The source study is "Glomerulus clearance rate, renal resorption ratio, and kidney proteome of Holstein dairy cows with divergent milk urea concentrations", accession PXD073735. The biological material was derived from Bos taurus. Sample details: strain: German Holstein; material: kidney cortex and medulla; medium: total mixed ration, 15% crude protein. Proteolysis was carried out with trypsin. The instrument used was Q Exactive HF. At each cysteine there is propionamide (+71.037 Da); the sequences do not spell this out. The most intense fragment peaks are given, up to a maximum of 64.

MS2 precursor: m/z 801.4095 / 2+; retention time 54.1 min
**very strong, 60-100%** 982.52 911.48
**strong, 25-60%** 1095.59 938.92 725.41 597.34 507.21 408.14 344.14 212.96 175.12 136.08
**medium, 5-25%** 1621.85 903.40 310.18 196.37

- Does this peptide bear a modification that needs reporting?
  Modifications to report: none.

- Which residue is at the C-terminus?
  Arginine (R)

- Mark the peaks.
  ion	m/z
y1 +R	175.12
y5	597.34
y6 +Q	725.41
y7 +W	911.48
y8 +A	982.52
y9 +L	1095.59
b3 +VDE	344.14
b4 +Y	507.21
internal DEY	408.14
Y immonium	136.08

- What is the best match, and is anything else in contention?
  VDEYLAWQHTALR (0.99)

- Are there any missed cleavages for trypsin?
  Missed sites: 0.

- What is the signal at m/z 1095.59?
  For m/z 1095.59, the assignment is y9: the last 9 residues (LAWQHTALR), charge 1+.

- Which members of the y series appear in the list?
  y1, y5, y6, y7, y8 and y9.

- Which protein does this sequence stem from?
  Glutathione S-transferase theta-1 (GSTT1, Q2NL00), residues 95 to 107.